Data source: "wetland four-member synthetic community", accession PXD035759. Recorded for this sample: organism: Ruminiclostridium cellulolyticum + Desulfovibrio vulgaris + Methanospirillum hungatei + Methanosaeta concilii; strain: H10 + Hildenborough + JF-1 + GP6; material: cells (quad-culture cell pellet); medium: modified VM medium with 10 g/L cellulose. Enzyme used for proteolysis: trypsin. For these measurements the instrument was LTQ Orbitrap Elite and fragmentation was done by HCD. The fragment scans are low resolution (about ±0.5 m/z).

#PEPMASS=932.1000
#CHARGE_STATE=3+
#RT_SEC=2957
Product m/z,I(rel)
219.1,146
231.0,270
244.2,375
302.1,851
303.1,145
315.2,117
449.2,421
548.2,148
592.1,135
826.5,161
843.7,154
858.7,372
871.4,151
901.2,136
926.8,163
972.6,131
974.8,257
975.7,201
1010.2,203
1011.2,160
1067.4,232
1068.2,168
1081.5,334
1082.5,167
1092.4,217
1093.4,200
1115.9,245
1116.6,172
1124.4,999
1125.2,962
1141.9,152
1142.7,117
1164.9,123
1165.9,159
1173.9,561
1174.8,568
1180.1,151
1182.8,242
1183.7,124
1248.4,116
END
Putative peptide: DDAFVNNAM(ox)DTYTSTLNFTDKVAPK - strong
Precursor error: -0.8 ppm
Intensity explained: 46%
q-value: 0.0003
From protein: SLH domain-containing protein (Ccel_3398, B8I1Q1)
Location: 626-650
Organism: Ruminiclostridium cellulolyticum
Measured neutral mass: 2793.278 Da
Order not fixed by the main ion series: T11-V22, P24-K25
Peaks accounted for: 231.0 b2, 244.2 y2, 302.1 b3, 315.2 y3, 449.2 b4, 548.2 b5, 843.7 y15 2+, 901.2 y16 2+, 974.8 y17 2+, 1010.2 y18 2+, 1067.4 y19 2+, 1092.4 b10-NH3, 1124.4 y20 2+, 1173.9 y21 2+